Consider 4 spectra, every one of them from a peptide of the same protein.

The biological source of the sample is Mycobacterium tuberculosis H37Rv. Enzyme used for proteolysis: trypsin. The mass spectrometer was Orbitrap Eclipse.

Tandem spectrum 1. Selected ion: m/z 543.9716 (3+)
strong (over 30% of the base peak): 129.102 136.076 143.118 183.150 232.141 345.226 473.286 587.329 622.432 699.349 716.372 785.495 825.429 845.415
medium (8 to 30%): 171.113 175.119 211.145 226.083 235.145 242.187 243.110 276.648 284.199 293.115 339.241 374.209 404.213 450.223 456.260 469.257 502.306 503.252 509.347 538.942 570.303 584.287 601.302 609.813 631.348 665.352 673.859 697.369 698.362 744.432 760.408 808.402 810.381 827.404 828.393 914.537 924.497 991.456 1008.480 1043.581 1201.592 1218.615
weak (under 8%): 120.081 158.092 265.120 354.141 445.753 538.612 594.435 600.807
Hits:
#1 GLLKPIYEENQLGR: 99%
Peaks accounted for:
ion	m/z
imm. Y	136.076
a(2)	143.118
y(1)-NH3	158.092
b(2)	171.113
y(1)	175.119
int(PI-CO)	183.150
int(PI)	211.145
y(2)	232.141
int(LK)	242.187
int(NQ)	243.110
int(YE-CO)	265.120
b(3)	284.199
int(YE)	293.115
int(LKP)	339.241
y(3)	345.226
int(PIY)	374.209
y(4)-NH3	456.260
y(4)	473.286
int(KPIY)	502.306
int(PIYE)	503.252
b(5)	509.347
y(5)-NH3	570.303
y(5)	587.329
a(6)	594.435
y(10)-H2O++	600.807
y(10)-NH3++	601.302
y(10)++	609.813
b(6)	622.432
y(11)-NH3++	665.352
y(11)++	673.859
y(6)-H2O	698.362
y(6)-NH3	699.349
y(6)	716.372
b(7)	785.495
y(7)-H2O	827.404
y(7)-NH3	828.393
y(7)	845.415
b(8)	914.537
y(8)-NH3	991.456
y(8)	1008.480
b(9)	1043.581
y(10)-NH3	1201.592
y(10)	1218.615
Likely interfering peptide: YVQLDFFR [z=2] - y(3) 469.257, y(4) 584.287, y(5) 697.369, y(6) 825.429, y(7) 924.497

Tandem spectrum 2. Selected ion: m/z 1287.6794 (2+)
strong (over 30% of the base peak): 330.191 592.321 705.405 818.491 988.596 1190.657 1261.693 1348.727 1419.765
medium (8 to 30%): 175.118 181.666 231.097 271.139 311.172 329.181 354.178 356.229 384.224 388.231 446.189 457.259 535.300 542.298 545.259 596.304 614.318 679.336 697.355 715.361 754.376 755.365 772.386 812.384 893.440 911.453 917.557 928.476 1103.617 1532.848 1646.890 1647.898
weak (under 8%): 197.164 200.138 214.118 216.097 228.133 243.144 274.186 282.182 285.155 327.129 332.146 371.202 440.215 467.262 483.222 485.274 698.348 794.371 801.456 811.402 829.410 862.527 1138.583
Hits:
#1 GVGGITETNVNLASASDAVIIGFNVR: 99%
Peaks accounted for:
ion	m/z
y(1)	175.118
int(NL-CO)	200.138
b(3)	214.118
int(TN)	216.097
int(NL)	228.133
int(TE)	231.097
a(4)	243.144
b(4)	271.139
y(2)	274.186
int(GGIT)	329.181
int(TET)	332.146
a(5)	356.229
y(3)-NH3	371.202
b(5)	384.224
y(3)	388.231
int(TETN)	446.189
b(6)-H2O	467.262
b(6)	485.274
y(4)	535.300
y(5)	592.321
b(7)-H2O	596.304
b(7)	614.318
b(8)-H2O	697.355
y(6)	705.405
b(8)	715.361
y(7)-NH3	801.456
b(9)-H2O	811.402
b(9)-NH3	812.384
y(7)	818.491
b(9)	829.410
b(10)-NH3	911.453
y(8)	917.557
b(10)	928.476
y(9)	988.596
y(10)	1103.617
b(12)-NH3	1138.583
y(11)	1190.657
y(12)	1261.693
y(13)	1348.727
y(14)	1419.765
y(15)	1532.848
y(16)	1646.890
y(16) isotope	1647.898

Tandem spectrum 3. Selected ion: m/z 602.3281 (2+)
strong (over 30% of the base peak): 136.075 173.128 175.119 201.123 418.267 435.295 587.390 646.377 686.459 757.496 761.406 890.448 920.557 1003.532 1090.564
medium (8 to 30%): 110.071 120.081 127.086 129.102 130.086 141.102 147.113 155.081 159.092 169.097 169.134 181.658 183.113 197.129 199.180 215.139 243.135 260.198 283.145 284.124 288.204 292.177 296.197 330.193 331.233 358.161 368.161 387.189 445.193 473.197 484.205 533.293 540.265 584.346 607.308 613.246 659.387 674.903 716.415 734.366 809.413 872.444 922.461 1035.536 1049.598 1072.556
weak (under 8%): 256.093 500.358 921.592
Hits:
#1 ISLEDLDSALK: 99%
Peaks accounted for:
ion	m/z
y(1)-H2O	129.102
y(1)-NH3	130.086
y(1)	147.113
a(2)	173.128
b(2)-H2O	183.113
b(2)	201.123
int(LE-CO)	215.139
int(LE)	243.135
y(2)	260.198
b(3)-H2O	296.197
y(3)	331.233
int(LED)	358.161
int(LDSA)	387.189
y(4)	418.267
int(SLED)	445.193
y(5)	533.293
b(5)-H2O	540.265
y(6)	646.377
y(7)	761.406
y(8)-H2O	872.444
y(8)	890.448
y(9)	1003.532
y(10)-H2O	1072.556
y(10)	1090.564

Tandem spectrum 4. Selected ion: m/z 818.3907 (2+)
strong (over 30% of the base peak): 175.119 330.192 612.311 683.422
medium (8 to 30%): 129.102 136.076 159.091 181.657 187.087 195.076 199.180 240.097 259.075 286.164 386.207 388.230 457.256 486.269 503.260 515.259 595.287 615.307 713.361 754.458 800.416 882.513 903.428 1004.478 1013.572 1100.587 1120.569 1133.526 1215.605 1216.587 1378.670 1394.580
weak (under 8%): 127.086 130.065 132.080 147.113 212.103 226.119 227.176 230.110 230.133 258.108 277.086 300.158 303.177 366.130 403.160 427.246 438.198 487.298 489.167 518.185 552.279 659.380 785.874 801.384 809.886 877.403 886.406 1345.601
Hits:
#1 QEYDSMQAPVVGGVR: 99%
Peaks accounted for:
ion	m/z
imm. Y	136.076
y(1)	175.119
a(2)	230.110
b(2)-H2O	240.097
b(2)	258.108
int(YDS)	366.130
y(4)	388.230
b(3)-H2O	403.160
y(5)	487.298
b(4)-H2O	518.185
y(7)	683.422
y(8)	754.458
precursor-NH3++	809.886
y(9)	882.513
y(11)	1100.587
y(12)	1215.605
y(13)	1378.670

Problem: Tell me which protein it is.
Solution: Translation initiation factor IF-2 (infB, P9WKK1).

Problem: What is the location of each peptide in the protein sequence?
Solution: QEYDSMQAPVVGGVR (286-300), ISLEDLDSALK (685-695), GVGGITETNVNLASASDAVIIGFNVR (736-761), GLLKPIYEENQLGR (796-809).

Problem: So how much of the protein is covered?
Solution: The protein has 900 residues and they cover 66 of them (7%).